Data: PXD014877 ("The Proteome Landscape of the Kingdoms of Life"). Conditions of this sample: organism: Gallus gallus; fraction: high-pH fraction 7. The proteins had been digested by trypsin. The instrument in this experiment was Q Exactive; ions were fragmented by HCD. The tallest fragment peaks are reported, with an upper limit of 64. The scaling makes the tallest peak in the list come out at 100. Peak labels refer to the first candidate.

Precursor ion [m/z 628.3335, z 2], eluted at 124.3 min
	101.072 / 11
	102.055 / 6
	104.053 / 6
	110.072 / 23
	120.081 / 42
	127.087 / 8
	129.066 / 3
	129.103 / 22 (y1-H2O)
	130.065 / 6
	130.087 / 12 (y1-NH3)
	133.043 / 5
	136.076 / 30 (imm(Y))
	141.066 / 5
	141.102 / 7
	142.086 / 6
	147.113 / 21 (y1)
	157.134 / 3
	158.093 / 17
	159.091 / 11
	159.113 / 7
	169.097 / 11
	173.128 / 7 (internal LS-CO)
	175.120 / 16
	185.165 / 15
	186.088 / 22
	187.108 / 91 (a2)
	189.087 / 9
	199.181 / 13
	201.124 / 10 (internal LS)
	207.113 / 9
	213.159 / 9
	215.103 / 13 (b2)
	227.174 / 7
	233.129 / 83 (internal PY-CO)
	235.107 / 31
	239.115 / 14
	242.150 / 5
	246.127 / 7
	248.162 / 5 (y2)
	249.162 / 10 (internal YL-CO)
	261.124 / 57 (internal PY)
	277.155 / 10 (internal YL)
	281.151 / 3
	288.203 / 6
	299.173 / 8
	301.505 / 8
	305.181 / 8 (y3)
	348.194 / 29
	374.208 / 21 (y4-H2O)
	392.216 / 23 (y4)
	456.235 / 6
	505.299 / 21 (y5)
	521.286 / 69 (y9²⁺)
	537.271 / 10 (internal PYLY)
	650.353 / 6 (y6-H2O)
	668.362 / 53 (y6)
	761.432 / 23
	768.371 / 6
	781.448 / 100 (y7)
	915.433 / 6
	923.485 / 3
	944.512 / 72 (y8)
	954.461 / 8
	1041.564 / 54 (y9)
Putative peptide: DVPYLYLSGTK
Confidence in the match: near certain
Modified residues: none
Elemental formula: C59H90N12O18
Precursor error: +2.3 ppm
Source protein: tRNA wybutosine-synthesizing protein 5 (TYW5, E1C7T6)
Protein positions: 187-197
Organism: Gallus gallus
Neutral mass: 1254.652 Da
Order not fixed by the main ion series: D1-V2